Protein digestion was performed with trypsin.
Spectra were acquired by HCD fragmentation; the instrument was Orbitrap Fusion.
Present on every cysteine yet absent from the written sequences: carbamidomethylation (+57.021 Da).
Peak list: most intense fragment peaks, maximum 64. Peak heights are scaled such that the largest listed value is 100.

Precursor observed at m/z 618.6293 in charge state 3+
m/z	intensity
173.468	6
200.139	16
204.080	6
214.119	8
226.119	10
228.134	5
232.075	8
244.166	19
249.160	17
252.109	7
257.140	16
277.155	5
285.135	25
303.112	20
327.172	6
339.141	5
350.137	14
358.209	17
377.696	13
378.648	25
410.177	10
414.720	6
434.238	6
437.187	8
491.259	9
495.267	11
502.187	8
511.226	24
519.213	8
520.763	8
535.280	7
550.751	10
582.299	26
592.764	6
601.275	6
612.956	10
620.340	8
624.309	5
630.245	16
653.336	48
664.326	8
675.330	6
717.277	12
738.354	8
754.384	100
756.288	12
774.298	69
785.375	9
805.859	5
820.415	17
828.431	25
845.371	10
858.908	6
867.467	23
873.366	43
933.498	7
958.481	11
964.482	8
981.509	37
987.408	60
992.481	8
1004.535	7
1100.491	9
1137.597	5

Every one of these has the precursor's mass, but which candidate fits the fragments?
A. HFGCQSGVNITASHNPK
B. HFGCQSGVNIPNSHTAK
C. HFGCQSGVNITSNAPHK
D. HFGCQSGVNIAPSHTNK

HFGCQSGVNITASHNPK, option A. b and y ions matched in the spectrum: 27 for A, 19 for B, 22 for C and 19 for D.

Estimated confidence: 99%
Labelled peaks: 200.139 int. NI-CO; 214.119 int. VN; 228.134 int. NI; 244.166 y2; 252.109 int. HN; 257.140 a2; 285.135 b2; 327.172 y6 2+; 339.141 int. SHN; 350.137 b6-H2O 2+; 358.209 y3; 377.696 y7 2+; 378.648 b7-H2O 2+; 410.177 int. ASHN; 434.238 y8 2+; 437.187 b8 2+; 491.259 y9 2+; 495.267 y4; 502.187 b4; 550.751 b10 2+; 582.299 y5; 592.764 b11-NH3 2+; 601.275 b11 2+; 612.956 p-NH3 3+; 630.245 b5; 653.336 y6; 717.277 b6; 754.384 y7; 756.288 b7-H2O; 774.298 b7; 785.375 y15 2+; 805.859 b15 2+; 845.371 a8; 858.908 y16 2+; 867.467 y8; 873.366 b8; 964.482 y9-NH3; 981.509 y9; 987.408 b9; 1100.491 b10; 1137.597 y11